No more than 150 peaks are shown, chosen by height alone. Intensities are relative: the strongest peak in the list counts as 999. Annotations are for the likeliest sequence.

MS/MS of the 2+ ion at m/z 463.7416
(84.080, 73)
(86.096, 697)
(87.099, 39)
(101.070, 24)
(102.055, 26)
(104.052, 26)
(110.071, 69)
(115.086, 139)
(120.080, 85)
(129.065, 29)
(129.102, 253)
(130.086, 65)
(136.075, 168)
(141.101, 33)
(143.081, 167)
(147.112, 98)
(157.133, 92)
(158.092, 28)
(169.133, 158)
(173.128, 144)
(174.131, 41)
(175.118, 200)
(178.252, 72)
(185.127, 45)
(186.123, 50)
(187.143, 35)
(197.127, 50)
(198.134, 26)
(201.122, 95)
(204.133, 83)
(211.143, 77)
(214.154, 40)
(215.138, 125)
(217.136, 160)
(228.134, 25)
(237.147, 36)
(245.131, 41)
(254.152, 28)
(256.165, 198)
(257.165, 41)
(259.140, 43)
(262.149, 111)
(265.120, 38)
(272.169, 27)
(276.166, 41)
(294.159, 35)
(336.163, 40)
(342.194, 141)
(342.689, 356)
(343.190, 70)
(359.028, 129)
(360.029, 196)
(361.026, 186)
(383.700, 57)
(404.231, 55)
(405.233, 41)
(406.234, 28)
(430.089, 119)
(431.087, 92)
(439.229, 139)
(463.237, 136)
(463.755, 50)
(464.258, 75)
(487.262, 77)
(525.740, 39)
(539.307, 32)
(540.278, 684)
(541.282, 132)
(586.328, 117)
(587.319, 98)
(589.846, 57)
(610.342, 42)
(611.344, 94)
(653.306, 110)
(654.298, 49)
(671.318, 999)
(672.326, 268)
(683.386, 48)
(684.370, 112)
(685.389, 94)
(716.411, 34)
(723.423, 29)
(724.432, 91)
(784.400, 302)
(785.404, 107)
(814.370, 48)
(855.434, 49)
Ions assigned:
- 175.118: y1
- 276.166: y2
- 439.229: y3
- 540.278: y4
- 671.318: y5
- 336.163: y5(2+)
- 784.400: y6
- 855.434: y7
- 143.081: b2
- 256.165: b3
- 158.092: y1-NH3
- 259.140: y2-NH3
- 653.306: y5-H2O
- 654.298: y5-NH3
- 383.700: y6-H2O(2+)
- 115.086: a2
- 157.133: AI-CO internal
- 185.127: AI internal
- 217.136: IM-CO internal
- 245.131: IM internal
- 265.120: TY internal
- 86.096: imm. L/I
- 104.052: imm. M
- 136.075: imm. Y
- 87.099: imm. L/I+i
- 541.282: y4+i
- 672.326: y5+i
- 785.404: y6+i
Possible peptides:
#1 AAIMTYTR (99%)
PTMs: none; Formula: C40H67N11O12S; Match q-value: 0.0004; Observed mass: 925.469 Da

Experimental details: Sample conditions: organism: Saccharomyces cerevisiae. Enzymatic digestion was performed using trypsin. Frag. method: HCD.